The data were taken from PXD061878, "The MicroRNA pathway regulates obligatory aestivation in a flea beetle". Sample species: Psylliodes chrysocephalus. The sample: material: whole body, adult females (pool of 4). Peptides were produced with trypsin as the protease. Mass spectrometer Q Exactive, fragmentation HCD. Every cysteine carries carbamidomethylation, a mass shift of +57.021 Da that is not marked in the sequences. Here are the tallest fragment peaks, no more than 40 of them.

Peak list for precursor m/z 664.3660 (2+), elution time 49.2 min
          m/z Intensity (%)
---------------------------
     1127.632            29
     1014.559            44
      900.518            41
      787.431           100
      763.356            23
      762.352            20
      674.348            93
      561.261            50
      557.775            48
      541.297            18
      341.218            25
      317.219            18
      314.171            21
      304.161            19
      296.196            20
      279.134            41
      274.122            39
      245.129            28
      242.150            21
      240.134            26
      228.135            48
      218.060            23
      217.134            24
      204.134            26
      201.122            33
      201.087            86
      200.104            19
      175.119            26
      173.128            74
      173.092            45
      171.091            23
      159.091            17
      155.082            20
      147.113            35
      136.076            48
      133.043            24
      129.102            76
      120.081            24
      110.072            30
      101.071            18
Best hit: AELNLLLQEER [confident]
Mods: none; Chemical formula: C57H98N16O20; Precursor mass error: +2.3 ppm; Intensity explained: 43%; Backbone bonds with an ion: 8 of 10; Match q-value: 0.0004; Protein match: ADP-ribosylation factor-like protein 2 (PSYICH_LOCUS10946, A0A9P0CZP5); Observed mass: 1326.717 Da
Peak labels: 101.071 is imm. Q | 173.092 is a2 | 175.119 is y1 | 201.087 is b2 | 304.161 is y2 | 314.171 is b3 | 341.218 is LNL internal | 541.297 is b5 | 561.261 is y4 | 674.348 is y5 | 787.431 is y6 | 900.518 is y7 | 1014.559 is y8 | 1127.632 is y9